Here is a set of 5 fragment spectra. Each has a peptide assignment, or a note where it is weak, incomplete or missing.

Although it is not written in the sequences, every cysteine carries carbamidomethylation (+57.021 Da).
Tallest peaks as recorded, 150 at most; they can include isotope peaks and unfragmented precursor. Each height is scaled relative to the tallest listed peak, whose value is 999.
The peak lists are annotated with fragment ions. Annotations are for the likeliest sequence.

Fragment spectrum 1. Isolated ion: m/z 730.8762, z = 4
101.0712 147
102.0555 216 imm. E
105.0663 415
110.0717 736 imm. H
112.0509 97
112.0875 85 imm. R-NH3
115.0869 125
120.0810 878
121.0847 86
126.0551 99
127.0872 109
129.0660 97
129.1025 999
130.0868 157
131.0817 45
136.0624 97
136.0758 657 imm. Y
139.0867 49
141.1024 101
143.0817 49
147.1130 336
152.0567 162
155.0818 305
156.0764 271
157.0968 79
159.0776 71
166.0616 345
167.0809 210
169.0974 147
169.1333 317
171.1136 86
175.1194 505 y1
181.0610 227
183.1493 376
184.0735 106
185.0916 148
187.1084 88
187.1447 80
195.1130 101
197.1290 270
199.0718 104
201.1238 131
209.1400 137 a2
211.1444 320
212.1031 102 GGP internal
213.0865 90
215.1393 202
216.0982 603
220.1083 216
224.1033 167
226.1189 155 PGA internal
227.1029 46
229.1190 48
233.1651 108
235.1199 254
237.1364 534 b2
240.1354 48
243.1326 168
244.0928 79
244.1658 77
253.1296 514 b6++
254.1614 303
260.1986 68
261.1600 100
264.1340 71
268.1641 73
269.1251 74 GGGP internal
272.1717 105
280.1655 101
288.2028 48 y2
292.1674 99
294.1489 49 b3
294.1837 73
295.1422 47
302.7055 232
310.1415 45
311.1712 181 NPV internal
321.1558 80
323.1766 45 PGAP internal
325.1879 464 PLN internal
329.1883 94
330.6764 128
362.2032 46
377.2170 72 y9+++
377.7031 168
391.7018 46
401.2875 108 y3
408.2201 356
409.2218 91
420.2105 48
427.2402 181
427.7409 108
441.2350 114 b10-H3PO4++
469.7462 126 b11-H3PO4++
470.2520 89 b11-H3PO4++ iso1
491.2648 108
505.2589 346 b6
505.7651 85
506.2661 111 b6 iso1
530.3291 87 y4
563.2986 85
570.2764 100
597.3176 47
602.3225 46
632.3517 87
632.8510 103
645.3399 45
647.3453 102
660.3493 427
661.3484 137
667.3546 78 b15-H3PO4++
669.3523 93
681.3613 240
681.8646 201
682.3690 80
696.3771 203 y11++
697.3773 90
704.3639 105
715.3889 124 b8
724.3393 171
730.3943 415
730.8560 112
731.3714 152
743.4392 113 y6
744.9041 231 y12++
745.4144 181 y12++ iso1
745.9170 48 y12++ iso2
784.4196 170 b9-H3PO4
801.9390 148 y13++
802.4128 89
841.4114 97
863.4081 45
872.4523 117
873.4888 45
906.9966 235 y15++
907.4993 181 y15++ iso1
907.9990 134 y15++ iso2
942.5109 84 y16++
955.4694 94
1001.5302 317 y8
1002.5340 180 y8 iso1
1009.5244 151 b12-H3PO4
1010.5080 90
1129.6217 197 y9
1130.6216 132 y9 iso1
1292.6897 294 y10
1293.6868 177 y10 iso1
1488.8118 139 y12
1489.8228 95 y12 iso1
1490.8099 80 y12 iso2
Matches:
* VHGGGPPIS(+79.97)PGAPLNPVYKEENVEILR as its M+1 isotope (firm)
Chemical formula: C128H204N35O41P
Theoretical neutral mass: 2918.4692 Da

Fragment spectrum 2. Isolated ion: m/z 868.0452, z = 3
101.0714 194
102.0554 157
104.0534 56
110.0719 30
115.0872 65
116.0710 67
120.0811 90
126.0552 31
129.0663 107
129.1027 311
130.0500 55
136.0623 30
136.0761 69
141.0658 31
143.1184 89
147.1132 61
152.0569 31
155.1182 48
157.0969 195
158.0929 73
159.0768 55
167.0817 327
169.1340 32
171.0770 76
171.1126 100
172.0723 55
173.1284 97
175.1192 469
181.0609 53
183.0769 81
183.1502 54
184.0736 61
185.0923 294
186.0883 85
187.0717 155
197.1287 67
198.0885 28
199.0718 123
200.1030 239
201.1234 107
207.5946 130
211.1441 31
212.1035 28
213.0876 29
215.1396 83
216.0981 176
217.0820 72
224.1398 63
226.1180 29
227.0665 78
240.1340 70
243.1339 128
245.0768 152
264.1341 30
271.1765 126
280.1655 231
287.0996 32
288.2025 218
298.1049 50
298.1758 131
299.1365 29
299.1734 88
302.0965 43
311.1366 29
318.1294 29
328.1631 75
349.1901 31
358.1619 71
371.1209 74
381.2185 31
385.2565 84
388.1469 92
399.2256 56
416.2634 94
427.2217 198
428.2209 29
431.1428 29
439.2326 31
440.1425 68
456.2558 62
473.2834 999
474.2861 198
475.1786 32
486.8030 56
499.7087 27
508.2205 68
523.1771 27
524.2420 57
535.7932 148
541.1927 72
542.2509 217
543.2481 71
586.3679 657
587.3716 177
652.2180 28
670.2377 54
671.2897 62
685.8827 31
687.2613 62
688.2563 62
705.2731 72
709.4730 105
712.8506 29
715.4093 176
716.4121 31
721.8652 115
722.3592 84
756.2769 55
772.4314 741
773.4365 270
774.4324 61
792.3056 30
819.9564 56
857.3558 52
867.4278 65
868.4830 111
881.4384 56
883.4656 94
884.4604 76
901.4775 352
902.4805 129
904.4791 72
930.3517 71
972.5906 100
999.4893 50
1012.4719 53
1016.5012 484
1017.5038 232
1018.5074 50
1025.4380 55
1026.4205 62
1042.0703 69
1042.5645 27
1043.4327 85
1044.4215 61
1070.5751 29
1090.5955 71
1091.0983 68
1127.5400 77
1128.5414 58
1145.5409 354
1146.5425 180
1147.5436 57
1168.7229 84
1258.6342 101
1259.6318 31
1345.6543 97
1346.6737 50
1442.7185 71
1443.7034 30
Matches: no peptide assigned

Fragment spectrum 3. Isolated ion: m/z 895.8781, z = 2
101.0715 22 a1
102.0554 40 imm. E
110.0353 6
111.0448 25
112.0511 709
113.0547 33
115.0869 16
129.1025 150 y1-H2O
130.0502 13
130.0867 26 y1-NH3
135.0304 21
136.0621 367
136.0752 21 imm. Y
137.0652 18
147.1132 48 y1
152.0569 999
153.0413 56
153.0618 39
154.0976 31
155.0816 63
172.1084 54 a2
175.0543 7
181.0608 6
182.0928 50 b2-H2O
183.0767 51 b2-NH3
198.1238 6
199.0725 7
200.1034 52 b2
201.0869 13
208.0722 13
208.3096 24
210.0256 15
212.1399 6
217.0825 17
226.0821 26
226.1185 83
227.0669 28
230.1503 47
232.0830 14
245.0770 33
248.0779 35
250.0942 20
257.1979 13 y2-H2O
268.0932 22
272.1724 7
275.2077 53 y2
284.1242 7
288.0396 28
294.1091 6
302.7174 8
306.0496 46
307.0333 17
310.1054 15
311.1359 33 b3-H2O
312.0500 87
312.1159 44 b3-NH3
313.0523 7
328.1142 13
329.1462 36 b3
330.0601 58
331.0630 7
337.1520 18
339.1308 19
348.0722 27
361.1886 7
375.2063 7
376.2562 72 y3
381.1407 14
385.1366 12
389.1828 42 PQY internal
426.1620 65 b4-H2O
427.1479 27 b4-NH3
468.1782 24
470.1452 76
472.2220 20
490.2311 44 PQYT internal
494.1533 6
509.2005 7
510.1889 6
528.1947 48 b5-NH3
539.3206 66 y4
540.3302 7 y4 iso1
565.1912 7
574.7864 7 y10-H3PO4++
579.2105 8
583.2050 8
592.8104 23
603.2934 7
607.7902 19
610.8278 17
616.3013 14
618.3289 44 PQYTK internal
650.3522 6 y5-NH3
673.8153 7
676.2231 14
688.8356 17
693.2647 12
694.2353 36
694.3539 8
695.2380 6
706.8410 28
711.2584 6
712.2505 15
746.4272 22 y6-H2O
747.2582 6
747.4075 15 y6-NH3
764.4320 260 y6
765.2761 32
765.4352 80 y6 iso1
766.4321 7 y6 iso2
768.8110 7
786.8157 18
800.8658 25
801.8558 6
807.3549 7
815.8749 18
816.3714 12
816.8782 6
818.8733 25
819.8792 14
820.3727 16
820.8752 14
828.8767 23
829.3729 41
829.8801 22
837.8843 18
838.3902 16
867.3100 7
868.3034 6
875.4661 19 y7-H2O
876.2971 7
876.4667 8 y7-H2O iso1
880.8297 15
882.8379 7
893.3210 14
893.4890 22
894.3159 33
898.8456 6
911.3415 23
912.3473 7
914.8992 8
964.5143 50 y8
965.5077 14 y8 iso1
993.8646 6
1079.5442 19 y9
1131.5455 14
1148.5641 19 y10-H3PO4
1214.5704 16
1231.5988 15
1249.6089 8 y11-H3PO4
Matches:
* QAEDTS(+79.97)DAEPQYTKK (good)
* QAEDT(+79.97)SDAEPQYTKK (speculative)
Chemical formula: C71H112N19O33P
Theoretical neutral mass: 1789.7408 Da

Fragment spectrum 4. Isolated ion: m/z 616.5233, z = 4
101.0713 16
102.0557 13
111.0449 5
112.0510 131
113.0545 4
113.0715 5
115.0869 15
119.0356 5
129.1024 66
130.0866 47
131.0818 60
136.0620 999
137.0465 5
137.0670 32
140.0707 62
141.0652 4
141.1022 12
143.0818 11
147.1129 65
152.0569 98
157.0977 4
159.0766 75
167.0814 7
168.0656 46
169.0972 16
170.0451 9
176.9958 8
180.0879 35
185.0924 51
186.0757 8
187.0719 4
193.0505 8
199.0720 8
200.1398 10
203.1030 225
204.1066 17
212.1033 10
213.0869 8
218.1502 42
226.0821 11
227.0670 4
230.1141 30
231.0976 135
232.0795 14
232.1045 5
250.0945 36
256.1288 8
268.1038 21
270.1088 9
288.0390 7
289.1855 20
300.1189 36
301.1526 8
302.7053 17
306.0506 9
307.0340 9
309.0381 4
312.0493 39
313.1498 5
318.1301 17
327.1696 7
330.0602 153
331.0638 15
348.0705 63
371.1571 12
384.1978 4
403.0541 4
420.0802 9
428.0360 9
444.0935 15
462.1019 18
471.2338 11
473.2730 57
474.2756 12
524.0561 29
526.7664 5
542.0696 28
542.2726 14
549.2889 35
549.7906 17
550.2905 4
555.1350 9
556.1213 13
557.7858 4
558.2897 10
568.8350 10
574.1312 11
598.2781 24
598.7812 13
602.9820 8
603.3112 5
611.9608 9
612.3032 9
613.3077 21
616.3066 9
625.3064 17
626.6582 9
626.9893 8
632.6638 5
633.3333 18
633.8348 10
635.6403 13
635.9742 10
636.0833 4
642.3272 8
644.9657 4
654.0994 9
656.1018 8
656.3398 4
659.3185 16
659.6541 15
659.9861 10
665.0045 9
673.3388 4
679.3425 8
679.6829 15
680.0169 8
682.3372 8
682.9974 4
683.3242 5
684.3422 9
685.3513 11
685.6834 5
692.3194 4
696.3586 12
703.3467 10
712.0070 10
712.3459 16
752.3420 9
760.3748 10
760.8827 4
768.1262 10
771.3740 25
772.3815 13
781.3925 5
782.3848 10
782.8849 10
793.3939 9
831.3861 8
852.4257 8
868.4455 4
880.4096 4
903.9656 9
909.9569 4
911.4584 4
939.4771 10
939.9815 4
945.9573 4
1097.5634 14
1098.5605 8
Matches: none found

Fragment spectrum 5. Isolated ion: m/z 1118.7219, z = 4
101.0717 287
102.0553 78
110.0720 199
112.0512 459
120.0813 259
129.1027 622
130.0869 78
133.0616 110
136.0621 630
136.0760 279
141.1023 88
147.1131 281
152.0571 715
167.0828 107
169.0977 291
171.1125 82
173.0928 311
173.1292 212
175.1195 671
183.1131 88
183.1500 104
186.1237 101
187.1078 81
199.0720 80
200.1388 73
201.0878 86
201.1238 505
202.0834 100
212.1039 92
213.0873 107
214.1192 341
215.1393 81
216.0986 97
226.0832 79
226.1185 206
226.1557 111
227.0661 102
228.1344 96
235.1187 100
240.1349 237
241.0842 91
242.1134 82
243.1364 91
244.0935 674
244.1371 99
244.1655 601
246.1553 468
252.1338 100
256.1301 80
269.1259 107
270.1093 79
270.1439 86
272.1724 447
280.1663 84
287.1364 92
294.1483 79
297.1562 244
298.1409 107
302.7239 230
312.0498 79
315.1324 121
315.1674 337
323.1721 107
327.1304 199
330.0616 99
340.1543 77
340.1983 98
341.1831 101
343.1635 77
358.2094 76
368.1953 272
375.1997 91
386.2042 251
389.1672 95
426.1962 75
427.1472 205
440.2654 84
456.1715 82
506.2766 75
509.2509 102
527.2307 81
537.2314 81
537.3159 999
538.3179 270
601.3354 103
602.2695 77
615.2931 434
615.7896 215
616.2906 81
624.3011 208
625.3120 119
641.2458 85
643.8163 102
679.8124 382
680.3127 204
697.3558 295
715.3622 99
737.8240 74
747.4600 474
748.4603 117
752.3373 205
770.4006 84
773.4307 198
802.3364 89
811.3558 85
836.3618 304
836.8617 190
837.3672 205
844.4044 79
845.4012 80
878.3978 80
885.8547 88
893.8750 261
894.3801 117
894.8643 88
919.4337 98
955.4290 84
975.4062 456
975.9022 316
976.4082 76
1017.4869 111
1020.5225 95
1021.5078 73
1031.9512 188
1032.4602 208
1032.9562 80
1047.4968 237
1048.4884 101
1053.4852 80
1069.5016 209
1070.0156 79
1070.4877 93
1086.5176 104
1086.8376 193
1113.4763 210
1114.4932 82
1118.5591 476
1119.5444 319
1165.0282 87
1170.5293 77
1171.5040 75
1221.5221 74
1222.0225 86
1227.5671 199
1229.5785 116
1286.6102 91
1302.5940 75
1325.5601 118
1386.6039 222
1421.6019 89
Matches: no confident match

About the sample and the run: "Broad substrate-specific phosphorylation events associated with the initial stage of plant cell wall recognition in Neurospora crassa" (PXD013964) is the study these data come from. The biological material was derived from Neurospora crassa. Acquired on Q Exactive.